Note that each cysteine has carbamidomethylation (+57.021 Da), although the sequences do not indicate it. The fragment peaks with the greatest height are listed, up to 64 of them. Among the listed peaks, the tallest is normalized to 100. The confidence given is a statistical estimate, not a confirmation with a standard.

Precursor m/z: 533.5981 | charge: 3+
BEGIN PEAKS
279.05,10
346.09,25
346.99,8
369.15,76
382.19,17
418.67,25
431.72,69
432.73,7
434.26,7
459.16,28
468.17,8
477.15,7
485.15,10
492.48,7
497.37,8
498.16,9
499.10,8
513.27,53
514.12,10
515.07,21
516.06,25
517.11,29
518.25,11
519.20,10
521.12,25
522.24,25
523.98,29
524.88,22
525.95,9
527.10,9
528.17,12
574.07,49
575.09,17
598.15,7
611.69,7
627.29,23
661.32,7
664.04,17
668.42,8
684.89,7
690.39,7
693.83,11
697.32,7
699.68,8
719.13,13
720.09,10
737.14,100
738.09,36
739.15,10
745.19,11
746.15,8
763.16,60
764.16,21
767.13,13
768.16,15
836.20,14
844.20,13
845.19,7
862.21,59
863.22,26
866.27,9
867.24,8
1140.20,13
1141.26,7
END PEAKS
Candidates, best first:
  LSGSGFDVVYDINGR | 0.99
Chemical formula: C70H107N19O24; Matched intensity: 66%; Bond coverage: 7 of 14; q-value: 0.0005; Organism: Ceratopteris richardii; Observed mass: 1597.772 Da; Residues the ladder does not order: L1-S2, G3-D7, N13-R15
Matched peaks: 346.09 -> y3 | 459.16 -> y4 | 574.07 -> y5 | 737.14 -> y6 | 369.15 -> y6 2+ | 836.20 -> y7 | 418.67 -> y7 2+ | 468.17 -> y8 2+ | 699.68 -> y13 2+ | 664.04 -> b7 | 763.16 -> b8 | 382.19 -> b8 2+ | 862.21 -> b9 | 431.72 -> b9 2+ | 513.27 -> b10 2+ | 1140.20 -> b11 | 627.29 -> b12 2+ | 719.13 -> y6-H2O | 745.19 -> b8-H2O | 844.20 -> b9-H2O | 521.12 -> a6 | 575.09 -> y5 13C | 738.09 -> y6 13C | 764.16 -> b8 13C | 845.19 -> b9-H2O 13C | 863.22 -> b9 13C | 1141.26 -> b11 13C

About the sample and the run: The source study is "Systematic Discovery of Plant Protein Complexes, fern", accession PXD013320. Sample species: Ceratopteris richardii. Experimental condition: run type: fraction series; material: frond extract; extract: native extract, size exclusion chromatography. Protein cleavage by trypsin. The instrument used was Orbitrap Fusion. MS2 resolution: low (0.5 m/z tolerance).